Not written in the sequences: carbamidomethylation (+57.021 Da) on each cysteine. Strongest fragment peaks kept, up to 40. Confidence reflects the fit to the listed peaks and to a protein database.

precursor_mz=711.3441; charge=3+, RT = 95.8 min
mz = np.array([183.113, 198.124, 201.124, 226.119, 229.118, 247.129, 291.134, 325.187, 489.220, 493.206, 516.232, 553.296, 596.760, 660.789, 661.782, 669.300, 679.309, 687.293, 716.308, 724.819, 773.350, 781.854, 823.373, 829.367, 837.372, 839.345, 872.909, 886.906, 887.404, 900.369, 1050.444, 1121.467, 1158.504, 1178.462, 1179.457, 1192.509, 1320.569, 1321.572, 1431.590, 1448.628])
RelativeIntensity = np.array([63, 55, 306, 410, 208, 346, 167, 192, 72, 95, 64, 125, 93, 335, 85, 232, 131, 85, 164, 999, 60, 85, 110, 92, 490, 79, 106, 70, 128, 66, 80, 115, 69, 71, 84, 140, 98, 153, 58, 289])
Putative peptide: (fo)-VYAGNEHNHAAQQPQVLDI [0.75] or something else [0.25]
Fragment ions:
198.124 int. QP-CO
226.119 int. QP
229.118 y2-H2O
247.129 y2
291.134 b2
325.187 int. PQV
553.296 int. PQVLD
596.760 b11²⁺
660.789 b12²⁺
716.308 b13-NH3²⁺
724.819 b13²⁺
773.350 b14²⁺
837.372 b15²⁺
886.906 b16²⁺
887.404 b16²⁺+i
1050.444 b9
1121.467 b10
1192.509 b11
1320.569 b12
1321.572 b12+i
1431.590 b13-NH3
1448.628 b13

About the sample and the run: The enzyme used for digestion was trypsin. Spectra were recorded on Q Exactive using HCD fragmentation.